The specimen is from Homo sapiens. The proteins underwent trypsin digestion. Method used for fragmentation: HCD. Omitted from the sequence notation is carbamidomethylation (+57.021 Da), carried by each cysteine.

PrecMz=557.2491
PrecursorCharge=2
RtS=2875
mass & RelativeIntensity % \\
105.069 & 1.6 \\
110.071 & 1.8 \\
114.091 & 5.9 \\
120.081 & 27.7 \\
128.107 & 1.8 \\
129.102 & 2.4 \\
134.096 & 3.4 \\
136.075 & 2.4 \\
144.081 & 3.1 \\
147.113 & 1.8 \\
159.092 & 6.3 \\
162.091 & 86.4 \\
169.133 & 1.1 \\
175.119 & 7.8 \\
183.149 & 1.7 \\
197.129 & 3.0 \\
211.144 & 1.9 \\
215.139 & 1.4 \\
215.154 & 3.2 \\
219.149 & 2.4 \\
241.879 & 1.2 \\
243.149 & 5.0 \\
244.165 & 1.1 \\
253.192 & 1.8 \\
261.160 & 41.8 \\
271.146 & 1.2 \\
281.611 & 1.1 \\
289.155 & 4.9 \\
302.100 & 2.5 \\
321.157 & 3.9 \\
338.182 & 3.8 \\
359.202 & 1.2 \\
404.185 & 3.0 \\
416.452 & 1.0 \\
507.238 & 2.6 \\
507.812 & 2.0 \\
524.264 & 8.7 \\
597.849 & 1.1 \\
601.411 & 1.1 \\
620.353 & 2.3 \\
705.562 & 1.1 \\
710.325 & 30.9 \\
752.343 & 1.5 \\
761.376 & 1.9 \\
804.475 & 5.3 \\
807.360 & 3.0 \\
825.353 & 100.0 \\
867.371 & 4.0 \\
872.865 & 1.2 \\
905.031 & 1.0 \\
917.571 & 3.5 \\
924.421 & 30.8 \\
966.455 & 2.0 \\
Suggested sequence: [Acetyl]-FVDGEWYR (prob. 90%)
Elemental formula: C53H68N12O15
Precursor neutral mass: 1112.484 Da
Residues whose order the peaks leave open: G4-E5
Interpreted peaks: 120.081: imm F, 136.075: imm Y, 159.092: imm W, 162.091: a(1), 175.119: y(1), 261.160: a(2), 271.146: b(2)-H2O, 289.155: b(2), 302.100: internal-DGE, 321.157: y(2)-NH3, 338.182: y(2), 404.185: b(3), 507.238: y(3)-NH3, 524.264: y(3), 710.325: y(5), 825.353: y(6), 924.421: y(7)